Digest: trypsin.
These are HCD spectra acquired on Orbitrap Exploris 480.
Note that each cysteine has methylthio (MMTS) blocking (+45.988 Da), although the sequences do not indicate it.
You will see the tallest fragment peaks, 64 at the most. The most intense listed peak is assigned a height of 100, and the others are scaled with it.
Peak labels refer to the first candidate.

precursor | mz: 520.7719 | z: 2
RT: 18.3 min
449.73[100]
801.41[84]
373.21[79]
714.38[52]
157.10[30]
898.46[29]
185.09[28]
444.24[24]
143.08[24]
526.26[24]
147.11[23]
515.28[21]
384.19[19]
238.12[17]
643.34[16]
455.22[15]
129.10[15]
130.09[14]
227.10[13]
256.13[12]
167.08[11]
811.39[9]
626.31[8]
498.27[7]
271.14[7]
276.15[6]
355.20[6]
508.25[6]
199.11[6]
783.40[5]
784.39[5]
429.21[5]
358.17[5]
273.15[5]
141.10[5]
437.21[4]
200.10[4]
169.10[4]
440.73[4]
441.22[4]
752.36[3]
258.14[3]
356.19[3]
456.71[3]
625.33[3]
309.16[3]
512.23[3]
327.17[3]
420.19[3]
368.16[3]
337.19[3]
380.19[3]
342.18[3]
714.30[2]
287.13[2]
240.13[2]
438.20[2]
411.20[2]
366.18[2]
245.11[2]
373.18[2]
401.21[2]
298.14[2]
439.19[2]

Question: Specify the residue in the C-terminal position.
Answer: K, that is, lysine.

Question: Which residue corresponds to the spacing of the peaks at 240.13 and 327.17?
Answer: Measured gap 87.04 versus residue mass 87.03: a match to serine (S).

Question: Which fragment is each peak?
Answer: 147.11 y1 +K; 276.15 y2 +E; 373.21 y3 +P; 444.24 y4 +A; 515.28 y5 +A; 258.14 y5++; 643.34 y6 +Q; 714.38 y7 +A; 801.41 y8 +S; 898.46 y9 +P; 449.73 y9++; 143.08 b2 +AA; 240.13 b3 +P; 327.17 b4 +S; 526.26 b6 +AQ; 129.10 y1-H2O; 130.09 y1-NH3; 355.20 y3-H2O; 625.33 y6-H2O; 626.31 y6-NH3; 783.40 y8-H2O; 784.39 y8-NH3; 440.73 y9-H2O++; 441.22 y9-NH3++; 309.16 b4-H2O; 380.19 b5-H2O; 508.25 b6-H2O; 498.27 a6; 141.10 internal AP-CO; 157.10 internal PS-CO; 167.08 internal PS-H2O; 169.10 internal AP; 185.09 internal PS; 199.11 internal PE-CO; 200.10 internal AQ; 227.10 internal PE; 238.12 internal APS-H2O; 256.13 internal APS; 271.14 internal AQA; 287.13 internal SAQ; 298.14 internal APE; 342.18 internal AQAA; 358.17 internal SAQA; 384.19 internal PSAQ; 455.22 internal PSAQA

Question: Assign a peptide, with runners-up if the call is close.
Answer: AAPSAQAAPEK (confidence 0.99)

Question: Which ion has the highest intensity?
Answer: You are looking at y9++ at m/z 449.73, which corresponds to the last 9 residues (PSAQAAPEK), charge 2+.

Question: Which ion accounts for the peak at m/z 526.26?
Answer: m/z 526.26 is b6: the first 6 residues (AAPSAQ), charge 1+.

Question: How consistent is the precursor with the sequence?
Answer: That is an error of -0.6 ppm, since the calculated m/z is 520.7722.